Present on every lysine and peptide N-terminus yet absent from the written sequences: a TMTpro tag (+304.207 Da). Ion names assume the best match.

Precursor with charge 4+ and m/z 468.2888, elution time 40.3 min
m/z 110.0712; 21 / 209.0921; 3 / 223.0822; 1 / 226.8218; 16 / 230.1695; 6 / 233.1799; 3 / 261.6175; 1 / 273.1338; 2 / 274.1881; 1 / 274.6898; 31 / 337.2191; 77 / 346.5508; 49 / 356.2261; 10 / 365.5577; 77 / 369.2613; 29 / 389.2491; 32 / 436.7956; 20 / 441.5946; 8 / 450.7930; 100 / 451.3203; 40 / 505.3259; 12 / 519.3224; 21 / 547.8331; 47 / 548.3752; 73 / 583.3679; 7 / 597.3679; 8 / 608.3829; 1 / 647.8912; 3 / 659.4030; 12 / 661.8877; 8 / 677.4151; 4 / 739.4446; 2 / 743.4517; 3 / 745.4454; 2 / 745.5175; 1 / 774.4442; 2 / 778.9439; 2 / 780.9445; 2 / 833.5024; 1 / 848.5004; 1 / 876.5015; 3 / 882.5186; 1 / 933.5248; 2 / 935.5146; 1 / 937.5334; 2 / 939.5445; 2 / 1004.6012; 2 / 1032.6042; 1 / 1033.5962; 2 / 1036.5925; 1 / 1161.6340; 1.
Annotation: b2^2 450.7930, b4^3 365.5577, y2 548.3752, b3^3 346.5508, b4^2 547.8331, y1 451.3203, y2^2 274.6898, b1^2 369.2613, immonium H 110.0712, b3^2 519.3224, y3-18 659.4030, b5^2 597.3679, b6^3 441.5946, b6^2 661.8877, y3 677.4151, y5 833.5024
Match: KYHGVEPK
Match confidence: 0.99
Modified residues: only the fixed ones
Chemical formula: C68[13C]21H143N15[15N]6O21
Precursor mass error: -1.8 ppm
Intensity explained: 70%
Cleavages seen: 7 of 7
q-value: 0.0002
Measured neutral mass: 1869.126 Da
Stretches of unproven order: none

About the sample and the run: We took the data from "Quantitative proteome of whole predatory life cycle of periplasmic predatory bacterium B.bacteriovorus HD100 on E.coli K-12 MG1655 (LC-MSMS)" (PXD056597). The material is from Bdellovibrio bacteriovorus HD100. Conditions of this sample: strain: HD100 and K-12 MG1655; material: cell pellet; genotype: wild type; medium: Ca/HEPES buffer. Proteins were proteolysed with trypsin. What were the spectra measured on? Orbitrap Fusion Lumos.